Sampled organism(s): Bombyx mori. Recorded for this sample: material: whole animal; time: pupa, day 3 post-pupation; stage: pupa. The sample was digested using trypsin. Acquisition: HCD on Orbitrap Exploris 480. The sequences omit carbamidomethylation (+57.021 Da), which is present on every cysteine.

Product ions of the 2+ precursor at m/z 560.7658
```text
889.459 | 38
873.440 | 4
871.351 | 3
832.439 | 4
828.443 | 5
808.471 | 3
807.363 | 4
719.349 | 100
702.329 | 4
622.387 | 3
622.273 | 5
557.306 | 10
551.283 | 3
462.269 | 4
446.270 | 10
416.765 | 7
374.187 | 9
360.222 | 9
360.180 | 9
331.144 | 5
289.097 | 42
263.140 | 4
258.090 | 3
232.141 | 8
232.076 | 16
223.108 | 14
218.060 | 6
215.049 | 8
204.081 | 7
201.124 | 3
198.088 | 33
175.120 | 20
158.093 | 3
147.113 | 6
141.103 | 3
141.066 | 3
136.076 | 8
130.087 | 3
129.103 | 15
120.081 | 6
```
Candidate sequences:
1. ACGLPCSSLR, near certain
Modifications: only the fixed ones | Elemental formula: C44H77N15O15S2 | Explained intensity: 58% | Bonds covered: 5 of 9 | From protein: Lysozyme (105842565, D2KMR3) | Position in protein: 83-92 | Neutral mass: 1119.517 Da
Ions assigned: 175.120: y1, 462.269: y4, 719.349: y6, 360.180: y6(2+), 832.439: y7, 889.459: y8, 232.076: b2, 289.097: b3, 158.093: y1-NH3, 702.329: y6-NH3, 204.081: a2, 201.124: internal SL, 218.060: internal CG, 258.090: internal PC, 331.144: internal CGL